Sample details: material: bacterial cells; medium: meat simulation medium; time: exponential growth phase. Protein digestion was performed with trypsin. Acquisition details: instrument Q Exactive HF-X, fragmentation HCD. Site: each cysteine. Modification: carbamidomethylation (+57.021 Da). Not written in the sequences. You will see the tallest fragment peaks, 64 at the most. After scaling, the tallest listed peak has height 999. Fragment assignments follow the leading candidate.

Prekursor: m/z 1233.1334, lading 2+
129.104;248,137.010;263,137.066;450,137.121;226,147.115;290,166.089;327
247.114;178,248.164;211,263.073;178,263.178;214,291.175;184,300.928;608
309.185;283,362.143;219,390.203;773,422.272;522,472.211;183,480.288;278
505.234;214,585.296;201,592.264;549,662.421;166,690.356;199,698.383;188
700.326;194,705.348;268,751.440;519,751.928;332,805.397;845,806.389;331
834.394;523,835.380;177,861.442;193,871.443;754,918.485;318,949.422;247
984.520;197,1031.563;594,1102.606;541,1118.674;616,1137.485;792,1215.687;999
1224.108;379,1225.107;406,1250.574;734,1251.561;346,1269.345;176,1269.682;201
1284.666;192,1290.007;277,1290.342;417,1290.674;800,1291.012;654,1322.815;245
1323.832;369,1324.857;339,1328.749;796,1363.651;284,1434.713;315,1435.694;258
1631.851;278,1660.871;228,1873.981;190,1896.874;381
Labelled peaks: 147.115 = y1 | 390.203 = y3 | 505.234 = y4 | 592.264 = y5 | 705.348 = y6 | 834.394 = y7 | 949.422 = y8 | 1137.485 = y10 | 1250.574 = y11 | 1363.651 = y12 | 1434.713 = y13 | 1660.871 = y15 | 690.356 = b5 | 805.397 = b6 | 918.485 = b7 | 1031.563 = b8 | 1102.606 = b9 | 1215.687 = b10 | 1631.851 = b14 | 1873.981 = b16 | 129.104 = y1-H2O | 1224.108 = prec-H2O^2
Candidate sequences:
1) YRELQDIIAILGMDELSDNEK, 99%
Modified residues: none; Molecular formula: C106H173N27O38S; Precursor mass error: +14.9 ppm; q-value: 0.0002; From protein: ATP synthase subunit beta (atpD, A0AAW8R8P2); Residues: 381-401; Order not fixed by the main ion series: Y1-Q5, G12-M13, N19-E20